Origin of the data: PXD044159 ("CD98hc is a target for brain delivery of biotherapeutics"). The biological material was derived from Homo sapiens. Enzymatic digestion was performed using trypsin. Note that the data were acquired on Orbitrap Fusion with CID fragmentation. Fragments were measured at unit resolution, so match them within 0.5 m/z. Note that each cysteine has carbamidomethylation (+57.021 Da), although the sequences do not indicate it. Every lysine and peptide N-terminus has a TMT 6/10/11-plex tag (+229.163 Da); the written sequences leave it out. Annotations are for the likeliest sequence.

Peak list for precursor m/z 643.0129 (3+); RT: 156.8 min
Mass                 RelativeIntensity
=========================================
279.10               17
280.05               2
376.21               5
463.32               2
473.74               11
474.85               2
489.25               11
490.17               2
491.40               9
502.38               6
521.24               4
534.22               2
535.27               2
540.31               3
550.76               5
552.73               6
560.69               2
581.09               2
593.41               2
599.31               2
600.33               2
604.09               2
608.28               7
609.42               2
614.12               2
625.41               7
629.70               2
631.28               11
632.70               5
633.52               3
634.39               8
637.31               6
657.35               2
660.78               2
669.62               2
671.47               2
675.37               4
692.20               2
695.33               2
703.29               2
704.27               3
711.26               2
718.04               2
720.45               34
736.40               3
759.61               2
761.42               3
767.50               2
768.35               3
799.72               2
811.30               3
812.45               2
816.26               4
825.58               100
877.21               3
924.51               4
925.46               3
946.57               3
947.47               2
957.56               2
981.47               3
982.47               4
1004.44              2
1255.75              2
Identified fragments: {"y4": 521.24, "y5": 608.28, "y6": 736.40, "y8": 946.57, "y8²⁺": 473.74, "y9²⁺": 502.38, "b2": 540.31, "b5": 811.30, "b6": 924.51, "b7": 981.47, "b7²⁺": 491.40, "y5 iso1": 609.42, "y8 iso1": 947.47}
Proposed peptide: YFAEALGPLQSFQAR - probable
Monoisotopic mass: 1926.0202 Da | Intensity explained: 17% | Cleavages seen: 7 of 14 | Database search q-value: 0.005